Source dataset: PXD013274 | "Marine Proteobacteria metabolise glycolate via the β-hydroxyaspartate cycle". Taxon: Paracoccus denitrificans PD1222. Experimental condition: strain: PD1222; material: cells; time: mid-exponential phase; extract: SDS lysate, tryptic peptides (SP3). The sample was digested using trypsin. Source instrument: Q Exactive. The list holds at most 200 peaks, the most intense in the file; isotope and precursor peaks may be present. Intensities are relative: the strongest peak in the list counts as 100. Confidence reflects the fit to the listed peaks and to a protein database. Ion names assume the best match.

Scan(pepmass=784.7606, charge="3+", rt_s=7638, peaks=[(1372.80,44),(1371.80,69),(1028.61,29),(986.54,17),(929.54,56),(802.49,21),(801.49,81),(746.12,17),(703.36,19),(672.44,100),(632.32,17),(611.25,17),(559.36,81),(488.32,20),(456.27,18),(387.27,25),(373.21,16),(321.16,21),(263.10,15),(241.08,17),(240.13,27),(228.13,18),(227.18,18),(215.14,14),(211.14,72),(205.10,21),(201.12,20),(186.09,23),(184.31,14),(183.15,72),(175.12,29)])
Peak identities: 672.44 (y6+), 559.36 (y5+), 801.49 (y7+), 1371.80 (y12+), 929.54 (y8+), 1372.80 (y12+ isotope), 1028.61 (y9+), 175.12 (y1+), 387.27 (y3+), 186.09 (b3+), 802.49 (y7+ isotope), 488.32 (y4+), 201.12 (internal TV), 703.36 (b13-H2O++), 456.27 (y8-H2O++), 228.13 (internal VQ), 611.25 (b6+), 263.10 (internal DF)
Plausible peptides:
1. GGAYDFIEKPFVVQELATVIR (confidence 0.99)
Chemical formula: C110H170N26O31; Precursor mass error: +3.2 ppm; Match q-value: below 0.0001; Source protein: Nif-specific regulatory protein (Pden_4405, A1BAC5); Position in protein: 95-115; Taxon: Paracoccus denitrificans